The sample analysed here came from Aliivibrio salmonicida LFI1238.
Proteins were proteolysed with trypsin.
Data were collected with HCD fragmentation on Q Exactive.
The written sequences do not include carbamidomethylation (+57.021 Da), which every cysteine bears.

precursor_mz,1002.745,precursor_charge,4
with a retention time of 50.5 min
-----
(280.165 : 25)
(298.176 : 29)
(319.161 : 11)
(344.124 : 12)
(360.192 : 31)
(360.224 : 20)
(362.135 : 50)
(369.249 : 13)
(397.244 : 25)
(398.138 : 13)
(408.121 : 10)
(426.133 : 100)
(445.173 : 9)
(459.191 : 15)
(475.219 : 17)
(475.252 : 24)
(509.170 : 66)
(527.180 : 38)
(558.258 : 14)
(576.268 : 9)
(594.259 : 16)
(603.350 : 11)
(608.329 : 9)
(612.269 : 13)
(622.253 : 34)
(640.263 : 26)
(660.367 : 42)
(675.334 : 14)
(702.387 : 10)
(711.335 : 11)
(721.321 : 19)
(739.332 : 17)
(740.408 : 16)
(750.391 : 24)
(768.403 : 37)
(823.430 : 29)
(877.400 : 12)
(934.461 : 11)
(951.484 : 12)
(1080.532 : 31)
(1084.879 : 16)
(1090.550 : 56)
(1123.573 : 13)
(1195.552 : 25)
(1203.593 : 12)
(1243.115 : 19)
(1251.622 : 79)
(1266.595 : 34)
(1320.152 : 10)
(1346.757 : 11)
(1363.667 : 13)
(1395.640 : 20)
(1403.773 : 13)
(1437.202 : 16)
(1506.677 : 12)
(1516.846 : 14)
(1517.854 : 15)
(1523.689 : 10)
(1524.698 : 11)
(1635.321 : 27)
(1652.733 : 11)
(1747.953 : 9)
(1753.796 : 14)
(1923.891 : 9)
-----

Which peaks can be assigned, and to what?
280.165  int. VPT-H2O
298.176  int. VPT
360.224  y3
362.135  b3-CH4SO
397.244  int. VPTV
398.138  a3
408.121  b3-H2O
426.133  b3
475.252  y4
509.170  b4-H2O
527.180  b4
576.268  b5-CH4SO
603.350  y5
612.269  a5
622.253  b5-H2O
640.263  b5
660.367  y6
675.334  b6-CH4SO
711.335  a6
721.321  b6-H2O
739.332  b6
823.430  y7
877.400  y15++
934.461  y8-NH3
951.484  y8
1080.532  y9
1090.550  y30+++
1123.573  y31+++
1195.552  y10
1251.622  y23++
1266.595  y11
1320.152  y24++
1363.667  y25++
1395.640  y12
1437.202  y26++
1506.677  y13-NH3
1523.689  y13
1524.698  y13 iso1
1635.321  y30++
1652.733  y14
1753.796  y15
1923.891  y17

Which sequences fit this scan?
M(+15.99)DYTLVPTVVFSHPPIGTIGLTEQEADEQYGKDNVK
Assignment confidence: confident, 99%

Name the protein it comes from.
Glutathione reductase (gor, B6EP79), residues 335 to 370.

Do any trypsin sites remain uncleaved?
Missed after K32; count 1.

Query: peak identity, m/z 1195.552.
m/z 1195.552 is assigned as y10, that is, the last 10 residues (DEQYGKDNVK), charge 1+.